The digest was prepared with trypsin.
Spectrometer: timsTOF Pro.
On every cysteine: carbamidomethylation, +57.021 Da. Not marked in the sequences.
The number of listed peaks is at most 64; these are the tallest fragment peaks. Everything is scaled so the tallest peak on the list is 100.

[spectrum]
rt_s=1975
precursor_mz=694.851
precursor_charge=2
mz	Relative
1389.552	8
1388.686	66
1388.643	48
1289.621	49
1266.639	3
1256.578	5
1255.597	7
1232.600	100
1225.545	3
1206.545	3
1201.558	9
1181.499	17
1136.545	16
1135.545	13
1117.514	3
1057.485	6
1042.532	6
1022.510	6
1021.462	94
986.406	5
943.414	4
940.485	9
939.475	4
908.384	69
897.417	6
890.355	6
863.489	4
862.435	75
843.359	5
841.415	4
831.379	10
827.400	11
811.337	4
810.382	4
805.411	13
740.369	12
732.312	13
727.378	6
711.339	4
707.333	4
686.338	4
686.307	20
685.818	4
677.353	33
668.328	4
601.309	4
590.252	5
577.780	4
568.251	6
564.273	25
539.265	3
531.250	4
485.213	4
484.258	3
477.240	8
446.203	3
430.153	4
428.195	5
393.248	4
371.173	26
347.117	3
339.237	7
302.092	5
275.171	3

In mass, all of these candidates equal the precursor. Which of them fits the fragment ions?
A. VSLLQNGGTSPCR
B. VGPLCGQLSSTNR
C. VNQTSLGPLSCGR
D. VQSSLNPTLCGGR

B, which is VGPLCGQLSSTNR. How many b and y ions does each candidate match? 1 for A, 8 for B, 1 for C and 1 for D.

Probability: 0.99
Labelled peaks:
371.173,int(PLC)
428.195,int(GPLC)
477.240,y4
564.273,y5
677.353,y6
686.338,prec-NH3(2+)
805.411,y7
862.435,y8
1135.545,y10
1136.545,y10 M+1
1232.600,y11
1289.621,y12
1388.686,prec